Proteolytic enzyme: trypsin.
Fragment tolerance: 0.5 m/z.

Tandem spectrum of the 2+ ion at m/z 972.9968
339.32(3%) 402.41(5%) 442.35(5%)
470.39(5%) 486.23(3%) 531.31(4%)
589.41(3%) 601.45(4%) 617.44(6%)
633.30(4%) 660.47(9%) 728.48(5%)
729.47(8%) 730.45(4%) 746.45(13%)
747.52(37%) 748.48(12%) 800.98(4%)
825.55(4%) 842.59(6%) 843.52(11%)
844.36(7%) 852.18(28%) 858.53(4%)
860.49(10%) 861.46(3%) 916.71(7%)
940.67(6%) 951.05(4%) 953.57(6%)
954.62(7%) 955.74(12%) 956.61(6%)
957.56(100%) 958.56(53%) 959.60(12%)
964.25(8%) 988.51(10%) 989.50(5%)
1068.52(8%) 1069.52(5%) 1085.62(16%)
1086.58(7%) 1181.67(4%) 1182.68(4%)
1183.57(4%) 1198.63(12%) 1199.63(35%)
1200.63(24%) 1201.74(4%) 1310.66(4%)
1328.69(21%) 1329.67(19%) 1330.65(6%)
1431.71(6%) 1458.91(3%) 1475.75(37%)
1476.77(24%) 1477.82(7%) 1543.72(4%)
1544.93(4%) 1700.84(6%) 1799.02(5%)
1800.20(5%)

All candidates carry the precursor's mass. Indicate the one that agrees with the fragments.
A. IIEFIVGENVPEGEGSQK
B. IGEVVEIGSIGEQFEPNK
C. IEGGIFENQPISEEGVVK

C, which is IEGGIFENQPISEEGVVK.

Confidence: firm
Explained peaks:
b4-H2O	339.32
y4	402.41
a5	442.35
b5	470.39
y5	531.31
a6	589.41
b6	617.44
y6	660.47
b7-H2O	728.48
b7	746.45
y7	747.52
y7 13C	748.48
y8-NH3 or b8-NH3	843.52
y16 2+	852.18
b8 or y8	860.49
y17 2+	916.71
y9-NH3	940.67
y9	957.56
y9 13C	958.56
prec-H2O 2+	964.25
b9	988.51
b9 13C	989.50
b10-NH3	1068.52
b10-NH3 13C	1069.52
y10	1085.62
y10 13C	1086.58
y11-NH3	1182.68
y11-NH3 13C	1183.57
b11	1198.63
y11	1199.63
y11 13C	1200.63
y12-H2O	1310.66
y12	1328.69
y12 13C	1329.67
y13	1475.75
y13 13C	1476.77
b14	1543.72
b17	1799.02
b17 13C	1800.20